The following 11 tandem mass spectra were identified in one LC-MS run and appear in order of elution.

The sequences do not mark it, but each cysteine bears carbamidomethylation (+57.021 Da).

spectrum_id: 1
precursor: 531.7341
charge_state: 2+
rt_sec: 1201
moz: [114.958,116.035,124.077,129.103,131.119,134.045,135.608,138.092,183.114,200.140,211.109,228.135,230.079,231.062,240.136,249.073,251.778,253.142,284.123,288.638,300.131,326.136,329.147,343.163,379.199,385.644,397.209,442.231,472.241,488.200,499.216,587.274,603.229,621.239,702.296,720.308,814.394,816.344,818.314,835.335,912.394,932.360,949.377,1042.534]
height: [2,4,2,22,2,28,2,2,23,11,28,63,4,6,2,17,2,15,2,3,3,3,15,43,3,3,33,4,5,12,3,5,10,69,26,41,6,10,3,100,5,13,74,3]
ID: INDVKEDDD [very strong]
Intensity explained: 81%; Protein: TBC1 domain family member 9 (TBC1D9, Q6ZT07); Residues: 129-137; Measured neutral mass: 1061.454 Da; Order not fixed by the main ion series: K5-D7
Assignments: [(134.045, "y1"), (249.073, "y2"), (621.239, "y5"), (720.308, "y6"), (835.335, "y7"), (949.377, "y8"), (228.135, "b2"), (343.163, "b3"), (442.231, "b4"), (814.394, "b7"), (116.035, "y1-H2O"), (231.062, "y2-H2O"), (603.229, "y5-H2O"), (702.296, "y6-H2O"), (818.314, "y7-NH3"), (932.360, "y8-NH3"), (211.109, "b2-NH3"), (326.136, "b3-NH3"), (912.394, "b8-NH3"), (200.140, "a2"), (230.079, "internal-ND"), (329.147, "internal-NDV"), (472.241, "internal-DVKE"), (488.200, "internal-KEDD")]

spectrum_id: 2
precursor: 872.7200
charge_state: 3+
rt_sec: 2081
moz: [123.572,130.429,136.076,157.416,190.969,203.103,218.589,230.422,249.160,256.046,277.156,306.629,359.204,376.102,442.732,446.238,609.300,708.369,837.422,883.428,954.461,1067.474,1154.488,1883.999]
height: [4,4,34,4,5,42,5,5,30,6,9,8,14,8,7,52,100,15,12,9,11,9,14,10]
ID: IYSDKEFAGSYNSSDDEVYSRPS [very strong]
Intensity explained: 84%; Protein: TBC1 domain family member 9 (TBC1D9, Q6ZT07); Residues: 406-428; Measured neutral mass: 2615.138 Da; Order not fixed by the main ion series: I1-Y2, S3-F7, G9-S13, P22-S23
Assignments: [(203.103, "y2"), (359.204, "y3"), (446.238, "y4"), (609.300, "y5"), (708.369, "y6"), (837.422, "y7"), (1067.474, "y9"), (1154.488, "y10"), (277.156, "b2"), (883.428, "b7"), (954.461, "b8"), (249.160, "a2"), (136.076, "Imm-Y")]

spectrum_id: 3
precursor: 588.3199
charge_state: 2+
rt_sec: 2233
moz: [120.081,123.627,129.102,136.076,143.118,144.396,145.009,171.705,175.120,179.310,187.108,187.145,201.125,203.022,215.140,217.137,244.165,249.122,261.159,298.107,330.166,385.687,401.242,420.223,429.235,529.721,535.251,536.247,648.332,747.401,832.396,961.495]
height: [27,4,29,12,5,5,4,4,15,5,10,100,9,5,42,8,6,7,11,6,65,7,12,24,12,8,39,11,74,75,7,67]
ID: TLDVVLDSSAR [very strong]
Intensity explained: 73%; Measured neutral mass: 1174.625 Da; Order not fixed by the main ion series: T1-L2, S8-A10
Assignments: [(175.120, "y1"), (420.223, "y4"), (535.251, "y5"), (648.332, "y6"), (747.401, "y7"), (961.495, "y9"), (215.140, "b2"), (330.166, "b3"), (429.235, "b4"), (187.145, "a2"), (401.242, "a4")]

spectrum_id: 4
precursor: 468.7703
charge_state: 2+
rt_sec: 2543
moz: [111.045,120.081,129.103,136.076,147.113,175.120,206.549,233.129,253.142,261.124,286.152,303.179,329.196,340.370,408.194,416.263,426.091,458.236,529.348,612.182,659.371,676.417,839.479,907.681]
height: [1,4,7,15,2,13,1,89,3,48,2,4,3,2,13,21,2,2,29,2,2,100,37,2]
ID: PYFILQR [very strong]
Intensity explained: 92%; Protein: TBC1 domain family member 9 (TBC1D9, Q6ZT07); Residues: 22-28; Measured neutral mass: 935.526 Da; Order not fixed by the main ion series: none
Assignments: [(175.120, "y1"), (303.179, "y2"), (416.263, "y3"), (529.348, "y4"), (676.417, "y5"), (839.479, "y6"), (261.124, "b2"), (408.194, "b3"), (286.152, "y2-NH3"), (233.129, "a2"), (120.081, "Imm-F"), (136.076, "Imm-Y")]

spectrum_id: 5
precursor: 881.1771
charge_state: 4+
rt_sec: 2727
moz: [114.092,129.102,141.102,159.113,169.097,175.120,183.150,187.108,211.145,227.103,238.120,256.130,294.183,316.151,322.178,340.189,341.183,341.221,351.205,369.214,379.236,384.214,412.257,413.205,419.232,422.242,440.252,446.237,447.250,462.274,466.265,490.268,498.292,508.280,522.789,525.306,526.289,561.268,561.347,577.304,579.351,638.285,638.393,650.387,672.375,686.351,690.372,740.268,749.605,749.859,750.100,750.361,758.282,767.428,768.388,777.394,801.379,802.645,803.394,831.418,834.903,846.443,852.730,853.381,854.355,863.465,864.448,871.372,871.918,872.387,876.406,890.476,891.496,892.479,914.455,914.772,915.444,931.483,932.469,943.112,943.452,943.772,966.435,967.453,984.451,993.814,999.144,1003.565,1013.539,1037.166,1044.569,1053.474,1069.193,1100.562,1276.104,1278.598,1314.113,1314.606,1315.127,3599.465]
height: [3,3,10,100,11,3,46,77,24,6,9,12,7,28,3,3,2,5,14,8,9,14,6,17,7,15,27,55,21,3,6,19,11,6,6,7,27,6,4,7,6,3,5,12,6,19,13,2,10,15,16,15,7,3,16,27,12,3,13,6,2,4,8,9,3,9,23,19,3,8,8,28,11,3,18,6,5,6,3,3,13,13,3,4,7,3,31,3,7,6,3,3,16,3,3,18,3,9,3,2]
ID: SVEPLPASLAPDSEEHSLGGQMEDIKLEDSSPR as its M+1 isotope [strong]
Intensity explained: 49%; Protein: TBC1 domain family member 9 (TBC1D9, Q6ZT07); Residues: 1109-1141; Measured neutral mass: 3520.679 Da (M+1 peak); Order not fixed by the main ion series: S1-V2, P6-A7, S8-L9, P11-D24, L27-E28, S30-P32
Assignments: [(175.120, "y1"), (446.237, "y4"), (561.268, "y5"), (803.394, "y7"), (931.483, "y8"), (1044.569, "y9"), (522.789, "y9++"), (1278.598, "y23++"), (852.730, "y23+++"), (1314.113, "y24++"), (876.406, "y24+++"), (943.112, "y26+++"), (999.144, "y28+++"), (1069.193, "y30+++"), (187.108, "b2"), (316.151, "b3"), (413.205, "b4"), (526.289, "b5"), (914.455, "y8-NH3"), (169.097, "b2-H2O"), (508.280, "b5-H2O"), (159.113, "a2"), (498.292, "a5"), (238.120, "internal-PAS-H2O"), (256.130, "internal-PAS"), (322.178, "internal-EPL-H2O"), (340.189, "internal-EPL"), (369.214, "internal-LPAS"), (379.236, "internal-PLPA"), (440.252, "internal-PASLA"), (466.265, "internal-PLPAS"), (579.351, "internal-PLPASL"), (943.452, "y26+++ iso1"), (1314.606, "y24++ iso1")]

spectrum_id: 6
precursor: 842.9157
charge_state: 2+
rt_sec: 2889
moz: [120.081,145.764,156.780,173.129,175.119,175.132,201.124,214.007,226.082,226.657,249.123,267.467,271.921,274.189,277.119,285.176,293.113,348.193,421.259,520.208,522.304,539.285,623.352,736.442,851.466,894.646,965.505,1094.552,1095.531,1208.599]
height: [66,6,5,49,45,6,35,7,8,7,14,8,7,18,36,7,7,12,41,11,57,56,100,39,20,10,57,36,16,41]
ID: SIFENENDITTFVR [very strong]
Intensity explained: 82%; Protein: TBC1 domain family member 9 (TBC1D9, Q6ZT07); Residues: 103-116; Measured neutral mass: 1683.817 Da; Order not fixed by the main ion series: S1-I2
Assignments: [(175.119, "y1"), (274.189, "y2"), (421.259, "y3"), (522.304, "y4"), (623.352, "y5"), (736.442, "y6"), (851.466, "y7"), (965.505, "y8"), (1094.552, "y9"), (1208.599, "y10"), (201.124, "b2"), (348.193, "b3"), (173.129, "a2"), (249.123, "internal-TF"), (277.119, "internal-FE"), (520.208, "internal-FENE"), (120.081, "Imm-F")]

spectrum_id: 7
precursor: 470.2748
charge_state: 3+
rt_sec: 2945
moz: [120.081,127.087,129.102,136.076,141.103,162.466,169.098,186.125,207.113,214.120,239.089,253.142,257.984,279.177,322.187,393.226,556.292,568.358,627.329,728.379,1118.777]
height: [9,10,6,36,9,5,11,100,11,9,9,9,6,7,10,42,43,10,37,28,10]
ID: [Carbamyl]-LRRVLTAYAFR [strong]
Intensity explained: 51%; Measured neutral mass: 1407.803 Da; Order not fixed by the main ion series: L1-L5, F10-R11
Assignments: [(322.187, "y2"), (393.226, "y3"), (556.292, "y4"), (627.329, "y5"), (728.379, "y6"), (129.102, "a1"), (120.081, "Imm-F"), (136.076, "Imm-Y")]

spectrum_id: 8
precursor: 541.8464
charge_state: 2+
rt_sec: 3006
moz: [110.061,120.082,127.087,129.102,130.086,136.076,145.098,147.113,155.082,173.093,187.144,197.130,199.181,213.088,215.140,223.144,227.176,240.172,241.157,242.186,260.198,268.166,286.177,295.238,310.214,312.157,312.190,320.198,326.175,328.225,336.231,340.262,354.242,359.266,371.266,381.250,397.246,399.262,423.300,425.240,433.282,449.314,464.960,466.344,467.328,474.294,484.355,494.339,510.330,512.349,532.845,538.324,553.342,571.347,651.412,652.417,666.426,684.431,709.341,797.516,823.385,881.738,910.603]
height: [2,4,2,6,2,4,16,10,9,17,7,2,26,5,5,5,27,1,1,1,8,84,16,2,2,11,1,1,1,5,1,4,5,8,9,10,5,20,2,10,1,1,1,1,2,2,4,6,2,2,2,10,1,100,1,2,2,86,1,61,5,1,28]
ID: ATLLLPDVIK [very strong]
Intensity explained: 90%; Protein: TBC1 domain family member 9 (TBC1D9, Q6ZT07); Residues: 213-222; Measured neutral mass: 1081.678 Da; Order not fixed by the main ion series: A1-T2
Assignments: [(147.113, "y1"), (260.198, "y2"), (359.266, "y3"), (474.294, "y4"), (571.347, "y5"), (684.431, "y6"), (797.516, "y7"), (910.603, "y8"), (173.093, "b2"), (286.177, "b3"), (399.262, "b4"), (512.349, "b5"), (129.102, "y1-H2O"), (130.086, "y1-NH3"), (242.186, "y2-H2O"), (553.342, "y5-H2O"), (666.426, "y6-H2O"), (155.082, "b2-H2O"), (268.166, "b3-H2O"), (381.250, "b4-H2O"), (494.339, "b5-H2O"), (145.098, "a2"), (371.266, "a4"), (484.355, "a5"), (532.845, "prec-H2O++"), (187.144, "internal-TL-CO"), (197.130, "internal-TL-H2O"), (199.181, "internal-LL-CO"), (213.088, "internal-PD"), (215.140, "internal-TL"), (227.176, "internal-LL"), (310.214, "internal-TLL-H2O"), (312.157, "internal-PDV"), (326.175, "internal-LPD"), (328.225, "internal-TLL"), (340.262, "internal-LLL"), (425.240, "internal-LPDV")]

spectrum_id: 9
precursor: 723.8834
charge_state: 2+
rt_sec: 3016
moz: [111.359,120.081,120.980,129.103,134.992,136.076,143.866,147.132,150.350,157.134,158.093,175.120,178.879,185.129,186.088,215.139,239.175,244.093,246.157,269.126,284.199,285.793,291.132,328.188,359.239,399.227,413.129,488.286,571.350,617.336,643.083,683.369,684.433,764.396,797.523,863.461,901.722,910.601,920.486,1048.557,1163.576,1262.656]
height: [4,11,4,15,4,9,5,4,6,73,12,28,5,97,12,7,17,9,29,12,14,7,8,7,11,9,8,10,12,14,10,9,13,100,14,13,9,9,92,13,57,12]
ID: ALVDQGVFEELAR [very strong]
Intensity explained: 77%; Protein: TBC1 domain family member 9 (TBC1D9, Q6ZT07); Residues: 642-654; Measured neutral mass: 1445.752 Da; Order not fixed by the main ion series: A1-L2
Assignments: [(175.120, "y1"), (246.157, "y2"), (359.239, "y3"), (488.286, "y4"), (617.336, "y5"), (764.396, "y6"), (863.461, "y7"), (920.486, "y8"), (1048.557, "y9"), (1163.576, "y10"), (1262.656, "y11"), (185.129, "b2"), (284.199, "b3"), (399.227, "b4"), (683.369, "b7"), (158.093, "y1-NH3"), (157.134, "a2"), (186.088, "internal-QG"), (244.093, "internal-DQ"), (328.188, "internal-LVD"), (120.081, "Imm-F")]

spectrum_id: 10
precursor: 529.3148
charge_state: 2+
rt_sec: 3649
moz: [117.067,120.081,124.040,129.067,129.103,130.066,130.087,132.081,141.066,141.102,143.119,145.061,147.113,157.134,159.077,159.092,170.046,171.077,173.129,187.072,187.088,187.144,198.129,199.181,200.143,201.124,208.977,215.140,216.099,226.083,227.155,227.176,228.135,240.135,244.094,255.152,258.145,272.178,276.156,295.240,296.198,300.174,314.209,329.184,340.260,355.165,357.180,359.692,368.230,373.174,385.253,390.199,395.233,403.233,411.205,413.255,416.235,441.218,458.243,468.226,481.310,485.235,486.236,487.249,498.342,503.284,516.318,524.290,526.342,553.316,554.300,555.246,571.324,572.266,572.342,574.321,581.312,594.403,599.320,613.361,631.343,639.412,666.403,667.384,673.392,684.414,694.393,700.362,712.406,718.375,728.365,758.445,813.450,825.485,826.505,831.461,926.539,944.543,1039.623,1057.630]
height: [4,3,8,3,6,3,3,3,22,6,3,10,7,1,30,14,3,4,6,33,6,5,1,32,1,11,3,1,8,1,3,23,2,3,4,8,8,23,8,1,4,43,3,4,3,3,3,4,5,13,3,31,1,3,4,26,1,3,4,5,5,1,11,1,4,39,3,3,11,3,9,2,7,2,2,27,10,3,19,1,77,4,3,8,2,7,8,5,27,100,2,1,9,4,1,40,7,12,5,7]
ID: LLLSGAINEK [strong]
Intensity explained: 53%; Protein: TBC1 domain family member 9 (TBC1D9, Q6ZT07); Residues: 526-535; Measured neutral mass: 1056.615 Da; Order not fixed by the main ion series: none
Assignments: [(147.113, "y1"), (276.156, "y2"), (390.199, "y3"), (503.284, "y4"), (574.321, "y5"), (631.343, "y6"), (718.375, "y7"), (359.692, "y7++"), (831.461, "y8"), (416.235, "y8++"), (944.543, "y9"), (227.176, "b2"), (340.260, "b3"), (129.103, "y1-H2O"), (130.087, "y1-NH3"), (258.145, "y2-H2O"), (373.174, "y3-NH3"), (700.362, "y7-H2O"), (813.450, "y8-H2O"), (926.539, "y9-H2O"), (199.181, "a2"), (1057.630, "prec"), (117.067, "internal-SG-CO"), (129.067, "internal-GA"), (145.061, "internal-SG"), (173.129, "internal-LS-CO"), (201.124, "internal-LS"), (216.099, "internal-SGA"), (226.083, "internal-NE-H2O"), (228.135, "internal-IN"), (244.094, "internal-NE"), (296.198, "internal-LLS-H2O"), (314.209, "internal-LLS"), (329.184, "internal-LSGA"), (357.180, "internal-INE")]

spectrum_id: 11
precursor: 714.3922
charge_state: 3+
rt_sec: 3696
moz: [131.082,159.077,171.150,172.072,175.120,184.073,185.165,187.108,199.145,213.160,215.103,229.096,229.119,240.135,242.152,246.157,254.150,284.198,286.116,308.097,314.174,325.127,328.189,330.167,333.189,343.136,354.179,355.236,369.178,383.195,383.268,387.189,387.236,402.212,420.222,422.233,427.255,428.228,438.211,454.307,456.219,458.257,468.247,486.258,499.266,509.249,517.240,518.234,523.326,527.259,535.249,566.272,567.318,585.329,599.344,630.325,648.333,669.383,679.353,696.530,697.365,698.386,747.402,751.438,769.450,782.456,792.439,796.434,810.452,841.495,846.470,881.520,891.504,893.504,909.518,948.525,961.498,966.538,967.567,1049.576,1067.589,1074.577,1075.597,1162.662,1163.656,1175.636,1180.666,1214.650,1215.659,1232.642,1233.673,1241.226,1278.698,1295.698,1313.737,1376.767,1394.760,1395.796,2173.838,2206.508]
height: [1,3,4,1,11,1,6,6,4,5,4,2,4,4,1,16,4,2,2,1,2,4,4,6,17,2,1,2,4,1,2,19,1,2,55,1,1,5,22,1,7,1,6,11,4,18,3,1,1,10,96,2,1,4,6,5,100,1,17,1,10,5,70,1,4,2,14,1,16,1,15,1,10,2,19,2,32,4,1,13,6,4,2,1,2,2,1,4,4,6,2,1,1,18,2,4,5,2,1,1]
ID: GGGGGGLAGLLVGTLDVVLDSSAR [very strong]
Intensity explained: 90%; Protein: TBC1 domain family member 9 (TBC1D9, Q6ZT07); Residues: 36-59; Measured neutral mass: 2140.155 Da; Order not fixed by the main ion series: G9-L10
Assignments: [(175.120, "y1"), (246.157, "y2"), (333.189, "y3"), (420.222, "y4"), (535.249, "y5"), (648.333, "y6"), (747.402, "y7"), (846.470, "y8"), (961.498, "y9"), (1074.577, "y10"), (1175.636, "y11"), (1232.642, "y12"), (172.072, "b3"), (229.096, "b4"), (286.116, "b5"), (343.136, "b6"), (456.219, "b7"), (527.259, "b8"), (697.365, "b10"), (810.452, "b11"), (909.518, "b12"), (966.538, "b13"), (1067.589, "b14"), (1180.666, "b15"), (1295.698, "b16"), (1394.760, "b17"), (402.212, "y4-H2O"), (517.240, "y5-H2O"), (630.325, "y6-H2O"), (1214.650, "y12-H2O"), (325.127, "b6-H2O"), (438.211, "b7-H2O"), (509.249, "b8-H2O"), (566.272, "b9-H2O"), (679.353, "b10-H2O"), (792.439, "b11-H2O"), (891.504, "b12-H2O"), (948.525, "b13-H2O"), (1049.576, "b14-H2O"), (1162.662, "b15-H2O"), (1376.767, "b17-H2O"), (428.228, "a7"), (499.266, "a8"), (782.456, "a11"), (881.520, "a12"), (131.082, "internal-GT-CO"), (159.077, "internal-GT"), (171.150, "internal-VV-CO"), (185.165, "internal-LV-CO"), (187.108, "internal-DV-CO"), (199.145, "internal-VV"), (213.160, "internal-LV"), (215.103, "internal-DV"), (229.119, "internal-LD"), (242.152, "internal-GLA"), (284.198, "internal-GLL"), (314.174, "internal-DVV"), (328.189, "internal-LDV"), (330.167, "internal-TLD"), (355.236, "internal-LAGL"), (383.268, "internal-GLLV"), (387.189, "internal-GTLD"), (427.255, "internal-LDVV"), (1163.656, "b15-H2O iso1"), (1215.659, "y12-H2O iso1")]

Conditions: The sample was prepared from Homo sapiens. Peptides were fragmented with HCD.